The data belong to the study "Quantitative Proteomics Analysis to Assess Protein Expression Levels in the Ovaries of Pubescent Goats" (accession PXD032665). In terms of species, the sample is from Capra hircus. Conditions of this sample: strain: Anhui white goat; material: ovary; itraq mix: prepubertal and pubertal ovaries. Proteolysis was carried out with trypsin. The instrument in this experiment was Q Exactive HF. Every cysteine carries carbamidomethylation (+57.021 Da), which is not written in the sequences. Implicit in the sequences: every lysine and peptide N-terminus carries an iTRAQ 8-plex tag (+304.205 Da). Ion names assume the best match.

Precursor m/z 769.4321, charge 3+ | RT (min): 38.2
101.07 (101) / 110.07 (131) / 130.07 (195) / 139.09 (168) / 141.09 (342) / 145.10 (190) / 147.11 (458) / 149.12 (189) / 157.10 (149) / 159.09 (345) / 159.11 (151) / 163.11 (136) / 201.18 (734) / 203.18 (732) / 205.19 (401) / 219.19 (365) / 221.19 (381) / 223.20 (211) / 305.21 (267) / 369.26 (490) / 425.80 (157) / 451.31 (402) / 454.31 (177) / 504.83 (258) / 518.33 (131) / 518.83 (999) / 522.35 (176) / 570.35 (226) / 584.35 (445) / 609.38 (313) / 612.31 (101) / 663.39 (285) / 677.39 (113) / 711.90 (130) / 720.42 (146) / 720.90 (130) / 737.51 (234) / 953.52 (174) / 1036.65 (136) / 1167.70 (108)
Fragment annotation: imm(Q) 101.07 | imm(W) 159.09 | whole tag 305.21 | b1++ 369.26 | b2++ 425.80 | y1 451.31 | b3++ 454.31 | b4++ 518.83 | y2 522.35 | b5++ 584.35 | y3 609.38 | b6++ 677.39 | b7-H2O++ 711.90 | y4-NH3 720.42 | b7++ 720.90 | b1 737.51 | y6 953.52 | b4 1036.65 | b5 1167.70
Ranking:
#1 KLGEMWSEQSAK (very strong, 99%)
PTMs: only the fixed ones
Elemental formula: C81[13C]21H168N25[15N]3O29S
Precursor mass error: -5.4 ppm
Backbone bonds with an ion: 10 of 11
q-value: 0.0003
Precursor neutral mass: 2305.274 Da
Order taken from the database: E8-Q9